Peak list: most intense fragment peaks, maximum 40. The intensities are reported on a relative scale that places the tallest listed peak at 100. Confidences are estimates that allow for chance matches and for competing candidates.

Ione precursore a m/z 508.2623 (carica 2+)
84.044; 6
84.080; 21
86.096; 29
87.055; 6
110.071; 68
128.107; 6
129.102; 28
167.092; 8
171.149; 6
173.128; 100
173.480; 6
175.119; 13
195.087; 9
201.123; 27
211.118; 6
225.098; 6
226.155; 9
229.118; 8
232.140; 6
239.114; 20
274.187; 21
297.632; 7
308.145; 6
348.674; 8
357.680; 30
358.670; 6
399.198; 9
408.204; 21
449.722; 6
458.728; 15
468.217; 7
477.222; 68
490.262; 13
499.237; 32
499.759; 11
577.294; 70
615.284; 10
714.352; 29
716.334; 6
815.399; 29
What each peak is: y2 274.187 | y4 490.262 | y5 577.294 | y6 714.352 | y6++ 357.680 | y7 815.399 | y7++ 408.204 | b2 201.123 | b8++ 449.722 | y6-H2O++ 348.674 | y7-H2O++ 399.198 | a2 173.128 | int. TH-CO 211.118 | int. HS 225.098 | int. TH 239.114 | immonium L/I 86.096 | immonium H 110.071
First choice: SLTHSTDRV (99%)
Modifications: none
Elemental formula: C41H70N14O16
Monoisotopic mass: 1014.5094 Da
Explained intensity: 62%
Bonds covered: 6 of 8
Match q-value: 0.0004

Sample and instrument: Sample: Homo sapiens. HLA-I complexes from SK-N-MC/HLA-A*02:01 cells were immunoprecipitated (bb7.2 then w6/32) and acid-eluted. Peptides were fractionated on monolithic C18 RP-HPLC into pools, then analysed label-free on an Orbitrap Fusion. The analysis was done without digesting the sample with a protease. The peptide ions were fragmented by HCD; the mass spectrometer was Orbitrap Fusion.